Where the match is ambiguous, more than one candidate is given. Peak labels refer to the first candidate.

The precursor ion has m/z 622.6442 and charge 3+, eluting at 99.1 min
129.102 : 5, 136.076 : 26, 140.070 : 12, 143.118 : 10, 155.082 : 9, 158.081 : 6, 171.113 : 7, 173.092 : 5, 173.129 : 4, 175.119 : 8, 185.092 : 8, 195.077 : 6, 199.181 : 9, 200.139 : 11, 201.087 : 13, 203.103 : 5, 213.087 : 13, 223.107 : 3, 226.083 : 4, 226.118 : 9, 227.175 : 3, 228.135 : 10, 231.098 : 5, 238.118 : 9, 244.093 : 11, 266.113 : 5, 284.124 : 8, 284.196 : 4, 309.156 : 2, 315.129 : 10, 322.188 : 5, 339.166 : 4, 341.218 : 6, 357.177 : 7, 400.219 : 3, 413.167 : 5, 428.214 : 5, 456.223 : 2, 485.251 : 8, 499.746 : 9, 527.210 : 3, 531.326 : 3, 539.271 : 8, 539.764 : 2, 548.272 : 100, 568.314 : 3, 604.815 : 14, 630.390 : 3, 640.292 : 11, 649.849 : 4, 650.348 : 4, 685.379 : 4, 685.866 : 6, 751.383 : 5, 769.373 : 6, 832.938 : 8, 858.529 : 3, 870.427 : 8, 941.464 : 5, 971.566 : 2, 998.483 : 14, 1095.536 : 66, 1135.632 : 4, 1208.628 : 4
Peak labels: 136.08 [immonium Y]; 155.08 [int. PG]; 173.09 [int. TA]; 175.12 [y1]; 199.18 [int. LL-CO]; 200.14 [int. NL-CO]; 201.09 [int. AE]; 203.10 [a2]; 213.09 [b2-H2O]; 226.08 [int. EN-H2O]; 226.12 [int. PGA]; 227.18 [int. LL]; 228.14 [int. NL]; 231.10 [b2]; 244.09 [int. EN]; 284.12 [b3-H2O]; 315.13 [int. AEN]; 322.19 [y2]; 339.17 [int. ENL-H2O]; 341.22 [int. NLL]; 357.18 [int. ENL]; 413.17 [b4-H2O]; 428.21 [int. AENL]; 485.25 [y3]; 499.75 [y8++]; 527.21 [b5-H2O]; 539.27 [y9-H2O++]; 539.76 [y9-NH3++]; 548.27 [y9++]; 604.82 [y10++]; 640.29 [b6-H2O]; 769.37 [y5]; 870.43 [y6]; 941.46 [y7]; 998.48 [y8]; 1095.54 [y9]; 1208.63 [y10]
Peptide: ETAENLLPGATFHYFR (confidence 99%)
Modified residues: none; Molecular formula: C86H124N22O25; Precursor error: -0.0 ppm; Intensity explained: 77%; Bond coverage: 10 of 15; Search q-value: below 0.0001; Source protein: Tripeptidyl-peptidase 1 (NEMVEDRAFT_v1g242624, A7S3J9); Protein positions: 140-155; Taxon: Nematostella vectensis; Residues whose order the peaks leave open: E1-T2, A3-L6, F12-H13

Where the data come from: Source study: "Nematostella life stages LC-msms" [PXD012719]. Sample source (organism): Nematostella vectensis. Protease for the digest: trypsin. The measurements used Q Exactive as the mass spectrometer and HCD for fragmentation.